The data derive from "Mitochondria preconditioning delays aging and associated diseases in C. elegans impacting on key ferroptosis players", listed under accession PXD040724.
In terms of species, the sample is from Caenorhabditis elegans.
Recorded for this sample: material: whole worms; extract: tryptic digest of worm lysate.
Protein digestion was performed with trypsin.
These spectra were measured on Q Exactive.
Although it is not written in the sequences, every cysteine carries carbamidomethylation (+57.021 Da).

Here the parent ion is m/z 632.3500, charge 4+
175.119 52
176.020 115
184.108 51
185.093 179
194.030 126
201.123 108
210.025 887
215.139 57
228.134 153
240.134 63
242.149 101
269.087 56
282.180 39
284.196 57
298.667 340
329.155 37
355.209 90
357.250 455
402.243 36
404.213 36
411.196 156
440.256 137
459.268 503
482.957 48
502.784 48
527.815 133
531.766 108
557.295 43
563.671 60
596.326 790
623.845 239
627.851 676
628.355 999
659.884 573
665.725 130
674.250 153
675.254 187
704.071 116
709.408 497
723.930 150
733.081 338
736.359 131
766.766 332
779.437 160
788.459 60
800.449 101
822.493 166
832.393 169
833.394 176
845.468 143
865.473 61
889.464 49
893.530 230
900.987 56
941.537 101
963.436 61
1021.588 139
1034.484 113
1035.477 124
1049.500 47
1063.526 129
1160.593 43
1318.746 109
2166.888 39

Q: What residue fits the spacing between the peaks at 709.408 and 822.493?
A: The difference is 113.085, which corresponds to leucine or isoleucine (L/I), residue mass 113.084.

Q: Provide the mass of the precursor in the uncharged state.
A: Applying (m/z − 1.00728) × 4 yields 2525.371 Da.

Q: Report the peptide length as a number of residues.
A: 23 residues in total.

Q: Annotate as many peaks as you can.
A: 175.119 y1, 185.093 internal PS, 201.123 internal SI, 228.134 internal NL, 242.149 internal LQ, 298.667 y5^2, 355.209 y6^2, 402.243 y3, 411.196 b8-H2O^2, 440.256 y12^3, 459.268 y4, 482.957 y13^3, 502.784 y9-NH3^2, 531.766 b10-H2O^2, 596.326 y5, 627.851 precursor-H2O^4, 659.884 y12^2, 665.725 y18^3, 709.408 y6, 723.930 y13^2, 779.437 y14-NH3^2, 822.493 y7, 893.530 y8, 900.987 b17-NH3^2, 941.537 y17^2, 1021.588 y9, 1063.526 b10-NH3, 1318.746 y12

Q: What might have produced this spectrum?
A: QTTSNLGHLQKPSIQALIHGLNR
Estimated confidence: 99%

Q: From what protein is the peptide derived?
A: 26S proteasome non-ATPase regulatory subunit 14 (rpn-11, O76577), residues 178 to 200.